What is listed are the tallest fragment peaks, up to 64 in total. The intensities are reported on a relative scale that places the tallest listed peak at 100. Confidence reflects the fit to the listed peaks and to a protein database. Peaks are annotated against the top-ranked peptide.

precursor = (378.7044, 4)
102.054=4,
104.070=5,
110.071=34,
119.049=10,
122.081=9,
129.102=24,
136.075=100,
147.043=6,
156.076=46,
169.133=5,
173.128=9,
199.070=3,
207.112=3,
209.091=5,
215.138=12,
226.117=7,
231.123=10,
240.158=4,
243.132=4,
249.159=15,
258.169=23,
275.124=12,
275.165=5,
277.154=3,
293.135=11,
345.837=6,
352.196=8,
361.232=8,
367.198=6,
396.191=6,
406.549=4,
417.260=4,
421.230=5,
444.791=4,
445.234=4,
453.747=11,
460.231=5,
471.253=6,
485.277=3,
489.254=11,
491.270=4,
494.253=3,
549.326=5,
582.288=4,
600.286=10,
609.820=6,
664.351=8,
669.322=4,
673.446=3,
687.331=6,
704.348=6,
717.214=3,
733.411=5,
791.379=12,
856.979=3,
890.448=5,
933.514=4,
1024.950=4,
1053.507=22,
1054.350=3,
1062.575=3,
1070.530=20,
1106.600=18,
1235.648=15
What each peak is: 156.076 y(1)+ +H, 293.135 y(2)+ +H, 421.230 y(3)+ +K, 549.326 y(4)+ +K, 275.165 y(4)++, 664.351 y(5)+ +D, 453.747 y(7)++ +NK, 1106.600 y(9)+ +SL, 1235.648 y(10)+ +E, 277.154 b(2)+ +YL, 275.124 y(2)-H2O+, 445.234 y(7)-NH3++, 609.820 y(10)-NH3++, 249.159 a(2)+, 215.138 internal LE-CO, 243.132 internal LE, 471.253 internal LNKD, 102.054 imm. E, 110.071 imm. H, 136.075 imm. Y
Peptide call: YLESLNKDKKHH
Conf.: very strong
Modified residues: none
Calculated mass: 1510.7892 Da
Mass error: -0.5 ppm
From protein: NADH dehydrogenase [ubiquinone] 1 beta subcomplex subunit 3 (NDUFB3, O43676)
Protein positions: 87-98
Neutral mass: 1510.788 Da
Order taken from the database: Y1-L2, S4-L5, N6-K7

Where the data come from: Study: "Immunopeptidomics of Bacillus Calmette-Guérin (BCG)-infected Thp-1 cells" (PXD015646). The sample: organism: Homo sapiens infected with Mycobacterium bovis BCG; strain: THP-1; material: macrophage-like cells (PMA-differentiated); treatment: infection with BCG-GFP; extract: HLA class I-bound peptides (W6/32 immunoprecipitation); fraction: pooled odd HPLC fractions. Protease: none. Data were collected on Orbitrap Fusion Lumos.